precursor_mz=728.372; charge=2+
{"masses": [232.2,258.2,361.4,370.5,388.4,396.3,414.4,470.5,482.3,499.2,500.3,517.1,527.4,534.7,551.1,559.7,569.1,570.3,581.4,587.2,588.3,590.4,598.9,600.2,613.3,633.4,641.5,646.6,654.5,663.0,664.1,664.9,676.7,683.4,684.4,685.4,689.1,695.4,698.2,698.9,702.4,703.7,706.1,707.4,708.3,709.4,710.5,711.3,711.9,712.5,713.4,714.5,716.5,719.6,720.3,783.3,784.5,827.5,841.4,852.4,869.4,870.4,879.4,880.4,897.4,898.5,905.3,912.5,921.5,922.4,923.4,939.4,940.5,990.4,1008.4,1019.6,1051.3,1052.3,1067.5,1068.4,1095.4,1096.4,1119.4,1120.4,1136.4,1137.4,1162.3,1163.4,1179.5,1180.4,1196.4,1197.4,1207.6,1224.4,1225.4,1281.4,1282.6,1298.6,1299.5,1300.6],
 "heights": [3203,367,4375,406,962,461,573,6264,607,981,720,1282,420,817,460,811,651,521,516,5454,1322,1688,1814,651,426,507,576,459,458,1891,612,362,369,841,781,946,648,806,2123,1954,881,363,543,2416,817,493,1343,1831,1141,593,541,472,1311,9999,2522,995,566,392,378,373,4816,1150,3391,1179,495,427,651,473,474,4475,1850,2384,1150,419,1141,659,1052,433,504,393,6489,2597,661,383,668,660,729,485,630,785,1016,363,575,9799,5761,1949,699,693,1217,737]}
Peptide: MKQEPVRPEEGR
Match probability: 99%
Alternative assignments: none in contention
Elemental formula: C60H102N20O20S | Matched intensity: 56% | Bond coverage: 8 of 11 | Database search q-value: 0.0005 | Measured neutral mass: 1454.729 Da
Ions assigned:
232.2 y2 or a2
361.4 y3
470.5 y8^2
499.2 b4-H2O
517.1 b4
534.7 y9^2
587.2 y5
588.3 y5 13C
598.9 y10^2
663.0 y11^2
719.6 precursor-H2O^2
841.4 a7
852.4 b7-NH3
869.4 b7
870.4 b7 13C
921.5 y8-H2O
939.4 y8
940.5 y8 13C
1051.3 y9-NH3
1052.3 y9-NH3 13C
1095.4 b9
1096.4 b9 13C
1179.5 y10-NH3
1196.4 y10
1197.4 y10 13C
1207.6 b10-NH3
1224.4 b10
1225.4 b10 13C
1281.4 b11
1282.6 b11 13C

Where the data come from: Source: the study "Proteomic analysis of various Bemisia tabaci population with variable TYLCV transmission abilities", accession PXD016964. The sample originates from Bemisia tabaci. Sample conditions: material: whole adult insects; medium: cotton seedlings. Proteolysis: trypsin. Acquisition instrument: LTQ Orbitrap Velos. Fragment masses are of low resolution, good to about 0.5 m/z.